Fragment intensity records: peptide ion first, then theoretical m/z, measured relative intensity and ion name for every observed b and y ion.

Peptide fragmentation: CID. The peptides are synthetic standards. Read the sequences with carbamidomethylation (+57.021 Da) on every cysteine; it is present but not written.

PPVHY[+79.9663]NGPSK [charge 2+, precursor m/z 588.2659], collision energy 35
- mass:195.113 i:2 ann:b2
- mass:234.145 i:2 ann:y2
- mass:294.181 i:7 ann:b3
- mass:331.198 i:9 ann:y3
- mass:373.149 i:1 ann:y6++
- mass:388.219 i:9 ann:y4
- mass:423.171 i:3 ann:b7++
- mass:431.240 i:9 ann:b4
- mass:441.679 i:15 ann:y7++
- mass:471.697 i:5 ann:b8++
- mass:491.213 i:14 ann:y8++
- mass:502.262 i:6 ann:y5
- mass:515.213 i:8 ann:b9++
- mass:539.740 i:100 ann:y9++
- mass:674.270 i:6 ann:b5
- mass:745.292 i:14 ann:y6
- mass:788.313 i:9 ann:b6
- mass:845.334 i:17 ann:b7
- mass:882.351 i:17 ann:y7
- mass:942.387 i:8 ann:b8
- mass:981.419 i:9 ann:y8
- mass:1029.419 i:7 ann:b9
- mass:1078.472 i:6 ann:y9

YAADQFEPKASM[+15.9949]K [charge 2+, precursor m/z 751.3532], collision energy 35
- mass:235.108 i:6 ann:b2
- mass:294.148 i:3 ann:y2
- mass:306.145 i:6 ann:b3
- mass:339.186 i:1 ann:y6++
- mass:381.180 i:12 ann:y3
- mass:403.707 i:3 ann:y7++
- mass:421.172 i:19 ann:b4
- mass:452.217 i:9 ann:y4
- mass:477.242 i:3 ann:y8++
- mass:525.748 i:3 ann:b9++
- mass:541.271 i:7 ann:y9++
- mass:549.230 i:16 ann:b5
- mass:561.267 i:3 ann:b10++
- mass:580.312 i:6 ann:y5
- mass:598.784 i:23 ann:y10++
- mass:604.783 i:13 ann:b11++
- mass:634.303 i:45 ann:y11++
- mass:669.822 i:16 ann:y12++
- mass:677.365 i:100 ann:y6
- mass:678.300 i:48 ann:b12++
- mass:696.299 i:17 ann:b6
- mass:806.408 i:30 ann:y7
- mass:825.341 i:26 ann:b7
- mass:922.394 i:1 ann:b8
- mass:953.476 i:38 ann:y8
- mass:1050.489 i:6 ann:b9
- mass:1081.535 i:16 ann:y9
- mass:1121.526 i:13 ann:b10
- mass:1196.562 i:9 ann:y10
- mass:1208.558 i:4 ann:b11
- mass:1267.599 i:3 ann:y11
- mass:1355.594 i:6 ann:b12

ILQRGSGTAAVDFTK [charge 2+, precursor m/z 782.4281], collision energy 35
- mass:248.160 i:8 ann:y2
- mass:355.234 i:2 ann:b3
- mass:356.709 i:2 ann:b7++
- mass:376.203 i:1 ann:y7++
- mass:395.229 i:42 ann:y3
- mass:407.233 i:2 ann:b8++
- mass:426.727 i:1 ann:y8++
- mass:442.751 i:1 ann:b9++
- mass:455.237 i:2 ann:y9++
- mass:478.270 i:6 ann:b10++
- mass:510.256 i:31 ann:y4
- mass:511.335 i:16 ann:b4
- mass:527.804 i:5 ann:b11++
- mass:568.357 i:4 ann:b5
- mass:585.317 i:9 ann:b12++
- mass:605.315 i:5 ann:y12++
- mass:609.324 i:14 ann:y5
- mass:655.389 i:7 ann:b6
- mass:658.852 i:1 ann:b13++
- mass:669.344 i:9 ann:y13++
- mass:680.361 i:11 ann:y6
- mass:709.375 i:7 ann:b14++
- mass:712.410 i:4 ann:b7
- mass:725.886 i:12 ann:y14++
- mass:751.398 i:23 ann:y7
- mass:813.458 i:7 ann:b8
- mass:852.446 i:3 ann:y8
- mass:884.495 i:18 ann:b9
- mass:909.468 i:7 ann:y9
- mass:955.532 i:32 ann:b10
- mass:996.500 i:3 ann:y10
- mass:1053.521 i:13 ann:y11
- mass:1054.600 i:60 ann:b11
- mass:1169.627 i:100 ann:b12
- mass:1209.622 i:1 ann:y12
- mass:1316.696 i:28 ann:b13
- mass:1337.681 i:2 ann:y13
- mass:1417.743 i:18 ann:b14

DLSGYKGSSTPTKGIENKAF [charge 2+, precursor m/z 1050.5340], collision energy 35
- mass:365.218 i:3 ann:y3
- mass:373.172 i:1 ann:b4
- mass:479.261 i:8 ann:y4
- mass:536.235 i:11 ann:b5
- mass:597.786 i:2 ann:b12++
- mass:608.304 i:6 ann:y5
- mass:664.330 i:5 ann:b6
- mass:721.388 i:9 ann:y6
- mass:746.886 i:3 ann:b15++
- mass:778.409 i:19 ann:y7
- mass:782.920 i:7 ann:y15++
- mass:808.384 i:6 ann:b8
- mass:811.407 i:4 ann:b16++
- mass:864.452 i:4 ann:y16++
- mass:868.429 i:20 ann:b17++
- mass:892.963 i:14 ann:y17++
- mass:895.416 i:6 ann:b9
- mass:906.504 i:8 ann:y8
- mass:932.476 i:100 ann:b18++
- mass:936.479 i:23 ann:y18++
- mass:967.995 i:95 ann:b19++
- mass:993.021 i:71 ann:y19++
- mass:996.463 i:12 ann:b10
- mass:1007.552 i:5 ann:y9
- mass:1104.605 i:33 ann:y10
- mass:1194.564 i:3 ann:b12
- mass:1205.652 i:8 ann:y11
- mass:1292.684 i:8 ann:y12
- mass:1322.659 i:20 ann:b13
- mass:1379.680 i:10 ann:b14
- mass:1436.738 i:31 ann:y14
- mass:1492.764 i:14 ann:b15
- mass:1564.833 i:6 ann:y15
- mass:1621.807 i:14 ann:b16
- mass:1735.850 i:5 ann:b17

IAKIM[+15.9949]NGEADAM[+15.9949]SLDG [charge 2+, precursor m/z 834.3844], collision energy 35
- mass:304.150 i:2 ann:y3
- mass:313.223 i:4 ann:b3
- mass:391.182 i:10 ann:y4
- mass:426.307 i:6 ann:b4
- mass:538.218 i:6 ann:y5
- mass:573.343 i:17 ann:b5
- mass:609.255 i:11 ann:y6
- mass:639.297 i:5 ann:b12++
- mass:682.813 i:9 ann:b13++
- mass:687.386 i:9 ann:b6
- mass:724.282 i:6 ann:y7
- mass:739.355 i:25 ann:b14++
- mass:742.324 i:6 ann:y14++
- mass:744.407 i:3 ann:b7
- mass:777.842 i:5 ann:y15++
- mass:795.319 i:14 ann:y8
- mass:796.868 i:100 ann:b15++
- mass:873.450 i:17 ann:b8
- mass:924.362 i:1 ann:y9
- mass:944.487 i:17 ann:b9
- mass:981.383 i:8 ann:y10
- mass:1059.514 i:23 ann:b10
- mass:1095.426 i:12 ann:y11
- mass:1130.551 i:13 ann:b11
- mass:1242.461 i:6 ann:y12
- mass:1277.586 i:18 ann:b12
- mass:1355.545 i:5 ann:y13
- mass:1364.618 i:4 ann:b13
- mass:1483.640 i:1 ann:y14

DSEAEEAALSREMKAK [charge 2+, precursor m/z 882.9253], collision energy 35
- mass:332.109 i:2 ann:b3
- mass:346.245 i:5 ann:y3
- mass:403.146 i:3 ann:b4
- mass:477.285 i:13 ann:y4
- mass:532.189 i:6 ann:b5
- mass:552.813 i:3 ann:y10++
- mass:580.265 i:2 ann:b11++
- mass:606.328 i:4 ann:y5
- mass:617.335 i:14 ann:y11++
- mass:644.786 i:4 ann:b12++
- mass:661.231 i:4 ann:b6
- mass:681.856 i:4 ann:y12++
- mass:717.375 i:27 ann:y13++
- mass:732.268 i:7 ann:b7
- mass:762.429 i:10 ann:y6
- mass:774.354 i:4 ann:b14++
- mass:781.896 i:5 ann:y14++
- mass:803.305 i:15 ann:b8
- mass:809.872 i:50 ann:b15++
- mass:825.412 i:100 ann:y15++
- mass:849.461 i:21 ann:y7
- mass:916.389 i:5 ann:b9
- mass:962.545 i:21 ann:y8
- mass:1003.421 i:2 ann:b10
- mass:1033.582 i:20 ann:y9
- mass:1104.619 i:22 ann:y10
- mass:1159.523 i:7 ann:b11
- mass:1233.662 i:11 ann:y11
- mass:1288.565 i:27 ann:b12
- mass:1362.705 i:2 ann:y12
- mass:1419.606 i:32 ann:b13
- mass:1433.742 i:4 ann:y13
- mass:1547.701 i:16 ann:b14
- mass:1618.738 i:1 ann:b15

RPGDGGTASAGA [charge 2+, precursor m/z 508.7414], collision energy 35
- mass:147.076 i:2 ann:y2
- mass:218.114 i:7 ann:y3
- mass:254.161 i:3 ann:b2
- mass:270.630 i:2 ann:b6++
- mass:305.146 i:5 ann:y4
- mass:356.672 i:2 ann:b8++
- mass:376.183 i:3 ann:y5
- mass:400.188 i:3 ann:b9++
- mass:426.210 i:5 ann:b4
- mass:435.707 i:58 ann:b10++
- mass:464.218 i:100 ann:b11++
- mass:477.230 i:13 ann:y6
- mass:483.231 i:6 ann:b5
- mass:534.252 i:1 ann:y7
- mass:540.253 i:2 ann:b6
- mass:591.273 i:32 ann:y8
- mass:641.300 i:9 ann:b7
- mass:706.300 i:3 ann:y9
- mass:712.337 i:17 ann:b8
- mass:763.322 i:5 ann:y10
- mass:799.369 i:18 ann:b9
- mass:870.406 i:30 ann:b10
- mass:927.428 i:1 ann:b11

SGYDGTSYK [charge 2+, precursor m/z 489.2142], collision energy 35
- mass:145.061 i:6 ann:b2
- mass:147.113 i:2 ann:y1
- mass:308.124 i:21 ann:b3
- mass:310.176 i:5 ann:y2
- mass:335.656 i:3 ann:y6++
- mass:397.208 i:12 ann:y3
- mass:417.187 i:71 ann:y7++
- mass:423.151 i:34 ann:b4
- mass:445.698 i:5 ann:y8++
- mass:480.173 i:77 ann:b5
- mass:498.256 i:7 ann:y4
- mass:555.277 i:54 ann:y5
- mass:581.220 i:2 ann:b6
- mass:668.252 i:2 ann:b7
- mass:670.304 i:100 ann:y6
- mass:831.316 i:3 ann:b8
- mass:833.368 i:51 ann:y7
- mass:890.389 i:7 ann:y8

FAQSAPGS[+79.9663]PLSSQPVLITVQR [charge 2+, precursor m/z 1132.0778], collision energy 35
- mass:402.246 i:6 ann:y3
- mass:434.203 i:3 ann:b4
- mass:503.294 i:48 ann:y4
- mass:505.241 i:14 ann:b5
- mass:602.293 i:2 ann:b6
- mass:614.356 i:2 ann:y11++
- mass:616.378 i:24 ann:y5
- mass:659.315 i:3 ann:b7
- mass:670.898 i:1 ann:y12++
- mass:719.425 i:4 ann:y13++
- mass:729.462 i:28 ann:y6
- mass:802.924 i:3 ann:y14++
- mass:826.313 i:2 ann:b8
- mass:828.530 i:5 ann:y7
- mass:831.435 i:40 ann:y15++
- mass:879.961 i:100 ann:y16++
- mass:915.480 i:24 ann:y17++
- mass:923.366 i:1 ann:b9
- mass:925.583 i:92 ann:y8
- mass:958.996 i:17 ann:y18++
- mass:1023.025 i:6 ann:y19++
- mass:1036.450 i:8 ann:b10
- mass:1053.641 i:21 ann:y9
- mass:1058.544 i:4 ann:y20++
- mass:1123.482 i:1 ann:b11
- mass:1140.674 i:24 ann:y10
- mass:1210.514 i:3 ann:b12
- mass:1227.706 i:36 ann:y11
- mass:1338.573 i:9 ann:b13
- mass:1340.790 i:2 ann:y12
- mass:1435.625 i:1 ann:b14
- mass:1437.842 i:38 ann:y13
- mass:1534.694 i:6 ann:b15
- mass:1604.841 i:5 ann:y14
- mass:1647.778 i:6 ann:b16
- mass:1661.862 i:14 ann:y15
- mass:1758.915 i:58 ann:y16
- mass:1760.862 i:16 ann:b17
- mass:1861.910 i:1 ann:b18
- mass:1960.978 i:3 ann:b19

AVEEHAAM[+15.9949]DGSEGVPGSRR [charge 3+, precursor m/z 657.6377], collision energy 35
- mass:286.667 i:18 ann:y5++
- mass:364.712 i:15 ann:y7++
- mass:501.260 i:100 ann:y10++
- mass:557.727 i:6 ann:b11++
- mass:558.773 i:12 ann:y11++
- mass:566.257 i:18 ann:b5
- mass:572.326 i:18 ann:y5
- mass:622.248 i:6 ann:b12++
- mass:632.291 i:9 ann:y12++
- mass:667.810 i:24 ann:y13++
- mass:671.395 i:26 ann:y6
- mass:703.328 i:65 ann:y14++
- mass:708.331 i:6 ann:b7
- mass:728.416 i:3 ann:y7
- mass:771.858 i:68 ann:y15++
- mass:836.379 i:32 ann:y16++
- mass:898.897 i:3 ann:b18++
- mass:900.900 i:71 ann:y17++
- mass:970.393 i:21 ann:b9
- mass:1001.512 i:6 ann:y10
- mass:1243.490 i:3 ann:b12
- mass:1399.579 i:3 ann:b14

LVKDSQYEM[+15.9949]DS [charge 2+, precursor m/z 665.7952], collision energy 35
- mass:213.160 i:6 ann:b2
- mass:221.077 i:5 ann:y2
- mass:272.160 i:1 ann:b5++
- mass:341.255 i:5 ann:b3
- mass:368.112 i:18 ann:y3
- mass:417.721 i:2 ann:b7++
- mass:456.282 i:11 ann:b4
- mass:482.243 i:2 ann:b8++
- mass:497.155 i:17 ann:y4
- mass:543.314 i:13 ann:b5
- mass:555.760 i:35 ann:b9++
- mass:559.719 i:24 ann:y9++
- mass:609.253 i:14 ann:y10++
- mass:613.274 i:100 ann:b10++
- mass:671.372 i:9 ann:b6
- mass:788.277 i:8 ann:y6
- mass:834.436 i:38 ann:b7
- mass:875.309 i:7 ann:y7
- mass:963.478 i:31 ann:b8
- mass:990.336 i:24 ann:y8
- mass:1110.514 i:13 ann:b9
- mass:1118.431 i:46 ann:y9

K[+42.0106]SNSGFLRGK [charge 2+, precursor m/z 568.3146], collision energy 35
- mass:204.134 i:13 ann:y2
- mass:258.145 i:44 ann:b2
- mass:258.624 i:6 ann:b5++
- mass:310.698 i:2 ann:y5++
- mass:339.208 i:4 ann:y6++
- mass:360.235 i:38 ann:y3
- mass:372.188 i:18 ann:b3
- mass:382.724 i:2 ann:y7++
- mass:388.701 i:6 ann:b7++
- mass:439.746 i:39 ann:y8++
- mass:459.220 i:29 ann:b4
- mass:466.751 i:7 ann:b8++
- mass:473.319 i:50 ann:y4
- mass:483.262 i:24 ann:y9++
- mass:495.262 i:25 ann:b9++
- mass:516.241 i:16 ann:b5
- mass:620.388 i:32 ann:y5
- mass:663.310 i:9 ann:b6
- mass:677.409 i:100 ann:y6
- mass:764.441 i:77 ann:y7
- mass:776.394 i:15 ann:b7
- mass:878.484 i:98 ann:y8
- mass:932.495 i:48 ann:b8
- mass:965.516 i:40 ann:y9
- mass:989.516 i:35 ann:b9